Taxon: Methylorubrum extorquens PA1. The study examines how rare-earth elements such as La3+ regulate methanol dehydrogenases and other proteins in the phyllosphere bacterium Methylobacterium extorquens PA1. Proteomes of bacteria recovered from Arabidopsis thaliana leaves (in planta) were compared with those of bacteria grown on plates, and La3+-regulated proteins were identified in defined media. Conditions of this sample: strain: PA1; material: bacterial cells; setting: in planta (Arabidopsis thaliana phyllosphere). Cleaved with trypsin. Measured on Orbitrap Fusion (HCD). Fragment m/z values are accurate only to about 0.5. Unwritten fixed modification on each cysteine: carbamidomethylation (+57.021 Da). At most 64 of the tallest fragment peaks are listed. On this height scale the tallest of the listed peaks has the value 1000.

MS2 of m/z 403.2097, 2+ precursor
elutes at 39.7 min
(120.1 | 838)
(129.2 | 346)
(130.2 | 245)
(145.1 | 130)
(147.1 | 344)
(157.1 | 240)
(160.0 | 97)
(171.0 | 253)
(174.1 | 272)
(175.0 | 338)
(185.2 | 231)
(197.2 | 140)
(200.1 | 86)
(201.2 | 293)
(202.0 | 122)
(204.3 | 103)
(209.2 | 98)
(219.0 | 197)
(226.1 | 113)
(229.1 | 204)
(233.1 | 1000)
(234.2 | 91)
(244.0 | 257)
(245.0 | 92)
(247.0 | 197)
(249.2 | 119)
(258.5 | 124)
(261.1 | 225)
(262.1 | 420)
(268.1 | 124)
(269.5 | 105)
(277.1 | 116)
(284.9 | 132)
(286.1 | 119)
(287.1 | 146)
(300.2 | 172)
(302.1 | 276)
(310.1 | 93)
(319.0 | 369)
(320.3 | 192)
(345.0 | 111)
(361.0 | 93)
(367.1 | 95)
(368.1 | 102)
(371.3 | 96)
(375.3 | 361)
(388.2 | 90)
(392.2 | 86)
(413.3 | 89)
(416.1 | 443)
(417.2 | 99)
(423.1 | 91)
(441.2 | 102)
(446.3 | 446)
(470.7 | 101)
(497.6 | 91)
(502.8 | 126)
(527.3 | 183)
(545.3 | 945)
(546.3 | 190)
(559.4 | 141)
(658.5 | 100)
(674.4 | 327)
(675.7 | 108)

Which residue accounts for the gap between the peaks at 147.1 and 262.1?
The gap equals 115.0 and corresponds to aspartate (D), which has a residue mass of 115.0.

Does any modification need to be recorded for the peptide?
None.

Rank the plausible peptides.
MDIALDK
Est. probability: 99%

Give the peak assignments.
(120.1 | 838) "?"
(129.2 | 346) "y1-H2O"
(130.2 | 245) "?"
(145.1 | 130) "?"
(147.1 | 344) "y1"
(157.1 | 240) "?"
(160.0 | 97) "?"
(171.0 | 253) "?"
(174.1 | 272) "?"
(175.0 | 338) "?"
(185.2 | 231) "?"
(197.2 | 140) "?"
(200.1 | 86) "?"
(201.2 | 293) "?"
(202.0 | 122) "?"
(204.3 | 103) "?"
(209.2 | 98) "?"
(219.0 | 197) "a2"
(226.1 | 113) "?"
(229.1 | 204) "b2-H2O"
(233.1 | 1000) "?"
(234.2 | 91) "?"
(244.0 | 257) "?"
(245.0 | 92) "?"
(247.0 | 197) "b2"
(249.2 | 119) "?"
(258.5 | 124) "?"
(261.1 | 225) "?"
(262.1 | 420) "y2"
(268.1 | 124) "?"
(269.5 | 105) "?"
(277.1 | 116) "?"
(284.9 | 132) "?"
(286.1 | 119) "?"
(287.1 | 146) "?"
(300.2 | 172) "?"
(302.1 | 276) "?"
(310.1 | 93) "?"
(319.0 | 369) "?"
(320.3 | 192) "?"
(345.0 | 111) "?"
(361.0 | 93) "?"
(367.1 | 95) "?"
(368.1 | 102) "?"
(371.3 | 96) "?"
(375.3 | 361) "y3"
(388.2 | 90) "?"
(392.2 | 86) "?"
(413.3 | 89) "?"
(416.1 | 443) "?"
(417.2 | 99) "?"
(423.1 | 91) "?"
(441.2 | 102) "?"
(446.3 | 446) "y4"
(470.7 | 101) "?"
(497.6 | 91) "?"
(502.8 | 126) "?"
(527.3 | 183) "?"
(545.3 | 945) "?"
(546.3 | 190) "?"
(559.4 | 141) "y5"
(658.5 | 100) "?"
(674.4 | 327) "y6"
(675.7 | 108) "?"

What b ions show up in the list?
b2.

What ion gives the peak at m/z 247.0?
That peak, m/z 247.0, is b2: the first 2 residues (MD), charge 1+.

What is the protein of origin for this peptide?
DUF3775 domain-containing protein (BK022_18110, A0A1S1P395), residues 1 to 7 (other genes whose proteins hold it: 1).